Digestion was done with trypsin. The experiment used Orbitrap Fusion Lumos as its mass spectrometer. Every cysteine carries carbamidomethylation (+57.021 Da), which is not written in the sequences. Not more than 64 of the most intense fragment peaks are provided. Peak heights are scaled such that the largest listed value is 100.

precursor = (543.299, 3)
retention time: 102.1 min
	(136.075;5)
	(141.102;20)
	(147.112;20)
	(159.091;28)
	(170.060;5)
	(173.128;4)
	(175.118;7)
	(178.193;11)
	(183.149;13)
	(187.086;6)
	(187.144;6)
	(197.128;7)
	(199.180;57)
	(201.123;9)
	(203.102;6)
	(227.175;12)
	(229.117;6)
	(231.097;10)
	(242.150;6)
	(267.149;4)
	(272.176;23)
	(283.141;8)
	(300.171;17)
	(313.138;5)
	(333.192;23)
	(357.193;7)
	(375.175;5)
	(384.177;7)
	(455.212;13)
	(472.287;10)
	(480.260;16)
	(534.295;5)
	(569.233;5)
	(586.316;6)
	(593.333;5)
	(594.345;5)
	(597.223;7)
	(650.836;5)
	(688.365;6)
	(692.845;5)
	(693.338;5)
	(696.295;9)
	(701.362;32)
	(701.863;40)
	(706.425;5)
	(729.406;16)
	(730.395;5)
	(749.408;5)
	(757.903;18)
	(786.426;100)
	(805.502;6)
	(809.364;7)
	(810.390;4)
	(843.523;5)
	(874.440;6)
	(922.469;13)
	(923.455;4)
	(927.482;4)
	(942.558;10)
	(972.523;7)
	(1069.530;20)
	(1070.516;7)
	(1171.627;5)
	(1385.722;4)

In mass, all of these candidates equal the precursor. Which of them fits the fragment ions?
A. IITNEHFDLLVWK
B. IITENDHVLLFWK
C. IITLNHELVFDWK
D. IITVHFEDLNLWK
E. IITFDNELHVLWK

Candidate B: IITENDHVLLFWK.

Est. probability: 0.99
Ions assigned:
  199.180 a2
  701.863 y11²⁺+i
  701.362 y11²⁺
  159.091 W immonium
  333.192 y2
  147.112 y1
  757.903 y12²⁺
  480.260 y3
  922.469 b8
  227.175 b2
  942.558 y7
  805.502 y6
  586.316 y9²⁺
  1171.627 y9
  692.845 y11-NH3²⁺
  706.425 y5
  650.836 y10²⁺